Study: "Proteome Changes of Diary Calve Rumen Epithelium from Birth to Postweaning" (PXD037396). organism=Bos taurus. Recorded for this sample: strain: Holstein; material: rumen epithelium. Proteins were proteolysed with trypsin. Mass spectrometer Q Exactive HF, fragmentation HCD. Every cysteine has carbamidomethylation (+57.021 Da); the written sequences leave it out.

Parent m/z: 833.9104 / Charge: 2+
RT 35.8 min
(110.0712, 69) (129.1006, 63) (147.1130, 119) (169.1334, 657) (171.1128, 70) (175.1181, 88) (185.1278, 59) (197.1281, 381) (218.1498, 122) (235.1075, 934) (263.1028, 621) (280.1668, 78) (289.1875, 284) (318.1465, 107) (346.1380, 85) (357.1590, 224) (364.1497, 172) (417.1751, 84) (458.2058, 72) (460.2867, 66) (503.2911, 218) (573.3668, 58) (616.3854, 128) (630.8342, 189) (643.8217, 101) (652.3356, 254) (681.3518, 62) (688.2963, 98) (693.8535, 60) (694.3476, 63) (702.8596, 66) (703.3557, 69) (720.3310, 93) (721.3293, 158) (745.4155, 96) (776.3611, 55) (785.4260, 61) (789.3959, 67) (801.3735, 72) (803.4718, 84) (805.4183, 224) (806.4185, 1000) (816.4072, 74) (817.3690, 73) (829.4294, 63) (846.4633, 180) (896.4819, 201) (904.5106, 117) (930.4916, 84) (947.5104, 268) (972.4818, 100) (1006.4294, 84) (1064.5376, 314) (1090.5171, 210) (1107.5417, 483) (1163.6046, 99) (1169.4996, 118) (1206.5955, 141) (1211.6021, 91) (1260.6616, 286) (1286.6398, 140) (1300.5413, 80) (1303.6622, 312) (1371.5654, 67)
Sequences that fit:
1. DFTPVCTTELGR[Deamidated]AAK	high, 90%
Molecular formula: C71H115N19O25S
Theoretical neutral mass: 1665.8032 Da
Mass error: +1.8 ppm
Matched intensity: 61%
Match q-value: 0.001
Order not shown by the fragments: D1-F2, G11-R12
Annotation: 147.1130 is y1 | 218.1498 is y2 | 289.1875 is y3 | 503.2911 is y5 | 616.3854 is y6 | 745.4155 is y7 | 846.4633 is y8 | 947.5104 is y9 | 1107.5417 is y10 | 1206.5955 is y11 | 1303.6622 is y12 | 652.3356 is y12 2+ | 702.8596 is y13 2+ | 263.1028 is b2 | 364.1497 is b3 | 129.1006 is y1-H2O | 829.4294 is y8-NH3 | 930.4916 is y9-NH3 | 1090.5171 is y10-NH3 | 1286.6398 is y12-NH3 | 643.8217 is y12-NH3 2+ | 693.8535 is y13-H2O 2+ | 694.3476 is y13-NH3 2+ | 346.1380 is b3-H2O | 235.1075 is a2 | 169.1334 is int PV-CO | 171.1128 is int LG | 197.1281 is int PV | 357.1590 is int PVC | 458.2058 is int TPVC | 688.2963 is int PVCTTE | 703.3557 is y13 2+ iso1